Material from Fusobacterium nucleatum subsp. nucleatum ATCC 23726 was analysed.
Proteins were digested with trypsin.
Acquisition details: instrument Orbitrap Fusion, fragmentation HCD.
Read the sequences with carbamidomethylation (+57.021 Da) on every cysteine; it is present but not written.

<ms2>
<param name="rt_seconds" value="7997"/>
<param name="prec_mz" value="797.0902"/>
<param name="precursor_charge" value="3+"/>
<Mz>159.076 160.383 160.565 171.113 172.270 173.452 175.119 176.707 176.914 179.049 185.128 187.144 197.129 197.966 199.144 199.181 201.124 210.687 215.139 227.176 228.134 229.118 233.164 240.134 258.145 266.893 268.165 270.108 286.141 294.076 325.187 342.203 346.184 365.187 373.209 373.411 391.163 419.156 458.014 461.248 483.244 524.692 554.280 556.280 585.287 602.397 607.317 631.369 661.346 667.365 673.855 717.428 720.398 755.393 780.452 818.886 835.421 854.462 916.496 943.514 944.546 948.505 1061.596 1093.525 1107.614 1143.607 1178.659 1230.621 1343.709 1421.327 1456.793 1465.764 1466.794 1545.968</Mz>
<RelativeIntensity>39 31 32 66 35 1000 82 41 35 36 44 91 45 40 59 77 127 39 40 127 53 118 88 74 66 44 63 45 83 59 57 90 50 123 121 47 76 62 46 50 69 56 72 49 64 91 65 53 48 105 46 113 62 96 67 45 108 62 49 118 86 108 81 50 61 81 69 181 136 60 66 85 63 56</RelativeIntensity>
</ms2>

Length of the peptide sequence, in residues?
22 residues.

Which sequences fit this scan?
GLSATINEFLLSAEYIIAHGNR (confidence 99%)

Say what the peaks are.
y1+ = 175.119, y3+ = 346.184, y4+ = 483.244, y5+ = 554.280, y6+ = 667.365, y7+ = 780.452, y8+ = 943.514, y11+ = 1230.621, y12+ = 1343.709, y13+ = 1456.793, b2+ = 171.113, b3+ = 258.145, b3-H2O+ = 240.134, internal LSAT = 373.209, internal NEF = 391.163

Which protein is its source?
3-deoxy-7-phosphoheptulonate synthase (aroF, D5RB66), residues 206 to 227.

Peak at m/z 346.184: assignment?
m/z 346.184 is assigned as y3+, that is, the last 3 residues (GNR), charge 1+.

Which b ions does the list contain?
b2 and b3.

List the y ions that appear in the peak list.
y1, y3, y4, y5, y6, y7, y8, y11, y12 and y13.